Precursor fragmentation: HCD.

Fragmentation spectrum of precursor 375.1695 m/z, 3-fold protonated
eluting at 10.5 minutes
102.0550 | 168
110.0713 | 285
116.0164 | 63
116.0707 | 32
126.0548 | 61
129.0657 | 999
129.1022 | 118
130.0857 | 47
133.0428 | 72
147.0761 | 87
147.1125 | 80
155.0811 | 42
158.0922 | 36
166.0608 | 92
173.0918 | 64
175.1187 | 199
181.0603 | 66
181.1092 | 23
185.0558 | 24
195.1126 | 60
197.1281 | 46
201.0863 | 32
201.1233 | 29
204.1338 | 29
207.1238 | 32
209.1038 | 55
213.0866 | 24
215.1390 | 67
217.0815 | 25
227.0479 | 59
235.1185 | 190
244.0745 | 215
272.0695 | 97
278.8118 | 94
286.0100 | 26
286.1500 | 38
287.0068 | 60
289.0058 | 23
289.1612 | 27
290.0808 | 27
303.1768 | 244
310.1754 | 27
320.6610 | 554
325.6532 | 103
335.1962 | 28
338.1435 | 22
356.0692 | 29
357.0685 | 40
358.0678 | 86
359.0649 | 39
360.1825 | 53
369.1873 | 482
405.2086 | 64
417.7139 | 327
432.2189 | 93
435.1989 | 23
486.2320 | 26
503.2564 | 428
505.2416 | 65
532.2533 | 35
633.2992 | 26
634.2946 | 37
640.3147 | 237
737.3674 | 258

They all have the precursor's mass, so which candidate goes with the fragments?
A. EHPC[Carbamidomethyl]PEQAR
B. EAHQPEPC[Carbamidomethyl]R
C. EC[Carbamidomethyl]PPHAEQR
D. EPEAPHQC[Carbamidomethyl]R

Answer C: EC[Carbamidomethyl]PPHAEQR. b and y ions that find a matching peak: 2 for A, 3 for B, 10 for C and 1 for D.

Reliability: high, 99%
Interpreted peaks: a1 = 102.06, imm. H = 110.07, imm. C(cam) = 133.04, y1-NH3 = 158.09, internal AE-CO = 173.09, y1 = 175.12, internal HA-CO = 181.11, internal PP = 195.11, internal AE = 201.09, internal PH-CO = 207.12, internal HA = 209.10, internal PH = 235.12, b2-H2O = 272.07, y7(3+) = 278.81, y2-NH3 = 286.15, b2 = 290.08, y2 = 303.18, y5(2+) = 320.66, internal HAE = 338.14, y6-H2O(2+) = 360.18, y6(2+) = 369.19, y7(2+) = 417.71, y3 = 432.22, internal PHAE = 435.20, y4-NH3 = 486.23, y4 = 503.26, internal PPHAE = 532.25, y5 = 640.31, y6 = 737.37